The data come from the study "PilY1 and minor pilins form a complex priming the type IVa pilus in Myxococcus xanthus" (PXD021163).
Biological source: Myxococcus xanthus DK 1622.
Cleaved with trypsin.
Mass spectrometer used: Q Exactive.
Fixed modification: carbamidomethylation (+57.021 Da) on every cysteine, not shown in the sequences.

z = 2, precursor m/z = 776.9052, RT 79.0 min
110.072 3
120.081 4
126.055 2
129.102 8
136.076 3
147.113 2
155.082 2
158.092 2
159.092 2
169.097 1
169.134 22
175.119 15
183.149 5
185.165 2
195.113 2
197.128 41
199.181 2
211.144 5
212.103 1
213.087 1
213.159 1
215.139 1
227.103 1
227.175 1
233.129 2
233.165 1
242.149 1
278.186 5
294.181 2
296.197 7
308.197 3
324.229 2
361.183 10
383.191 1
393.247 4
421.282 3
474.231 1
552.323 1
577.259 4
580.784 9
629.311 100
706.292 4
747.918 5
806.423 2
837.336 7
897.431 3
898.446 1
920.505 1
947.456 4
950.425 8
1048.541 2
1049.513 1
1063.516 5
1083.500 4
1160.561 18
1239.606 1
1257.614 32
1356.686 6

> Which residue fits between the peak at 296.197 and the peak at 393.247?
The residue matching the gap of 97.050 is proline (P), residue mass 97.053.

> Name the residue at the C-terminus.
It is arginine (R).

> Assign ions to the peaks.
- y11++, 629.311
- b2, 197.128
- y11, 1257.614
- a2, 169.134
- y10, 1160.561
- y1, 175.119
- y3, 361.183
- y10++, 580.784
- y8, 950.425
- y7, 837.336
- b3, 296.197
- y12, 1356.686
- b3-H2O, 278.186
- y9, 1063.516
- internal-PL, 211.144
- internal-PL-CO, 183.149
- b4, 393.247
- y5, 577.259
- internal-PPL, 308.197
- internal-PPLL, 421.282
- internal-PVP, 294.181
- y1-NH3, 158.092
- internal-LL-CO, 199.181
- internal-PP, 195.113
- internal-PLL, 324.229
- internal-PPLLM, 552.323
- internal-LL, 227.175
- y11-H2O, 1239.606

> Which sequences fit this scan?
1. VPVPPLLMETDADR [0.99]